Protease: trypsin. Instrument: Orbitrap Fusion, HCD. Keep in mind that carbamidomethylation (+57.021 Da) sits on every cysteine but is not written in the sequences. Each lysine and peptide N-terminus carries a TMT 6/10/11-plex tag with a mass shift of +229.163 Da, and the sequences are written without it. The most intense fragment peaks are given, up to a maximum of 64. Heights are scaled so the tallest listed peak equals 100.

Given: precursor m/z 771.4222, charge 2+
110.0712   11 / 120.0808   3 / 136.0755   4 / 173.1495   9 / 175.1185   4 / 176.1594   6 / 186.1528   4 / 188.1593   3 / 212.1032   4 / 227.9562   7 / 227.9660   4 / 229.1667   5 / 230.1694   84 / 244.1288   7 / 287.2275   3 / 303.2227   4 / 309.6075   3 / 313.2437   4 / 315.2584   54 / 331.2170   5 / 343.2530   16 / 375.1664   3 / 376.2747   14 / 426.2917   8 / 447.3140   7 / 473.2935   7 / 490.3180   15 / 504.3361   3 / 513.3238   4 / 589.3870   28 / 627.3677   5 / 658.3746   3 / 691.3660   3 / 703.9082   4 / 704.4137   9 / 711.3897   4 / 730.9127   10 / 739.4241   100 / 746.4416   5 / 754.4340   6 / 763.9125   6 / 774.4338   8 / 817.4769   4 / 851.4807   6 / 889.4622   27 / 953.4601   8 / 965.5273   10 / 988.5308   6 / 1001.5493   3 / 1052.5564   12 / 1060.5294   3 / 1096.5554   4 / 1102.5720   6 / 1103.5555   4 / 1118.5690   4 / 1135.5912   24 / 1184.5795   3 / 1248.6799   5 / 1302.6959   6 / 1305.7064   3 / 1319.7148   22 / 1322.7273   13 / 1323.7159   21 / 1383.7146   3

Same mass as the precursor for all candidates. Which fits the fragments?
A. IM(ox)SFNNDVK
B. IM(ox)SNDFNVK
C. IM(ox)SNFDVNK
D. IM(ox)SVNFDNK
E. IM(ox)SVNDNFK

Candidate C. Matches among the b and y ions: 5 for A, 8 for B, 10 for C, 5 for D and 4 for E.

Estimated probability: 99%
Explained peaks: y1 at 376.2747; y2 at 490.3180; y3 at 589.3870; y4 at 704.4137; y5 at 851.4807; y6 at 965.5273; y7 at 1052.5564; b1 at 343.2530; b4 at 691.3660; b6 at 953.4601; y2-NH3 at 473.2935; y8-CH4SO at 1135.5912; b2-CH4SO at 426.2917; b3-CH4SO at 513.3238; b4-CH4SO at 627.3677; b5-CH4SO at 774.4338; b6-CH4SO at 889.4622; b7-CH4SO at 988.5308; b8-CH4SO at 1102.5720; a1 at 315.2584; p-CH4SO^2 at 739.4241; immonium F at 120.0808; cleaved tag at 230.1694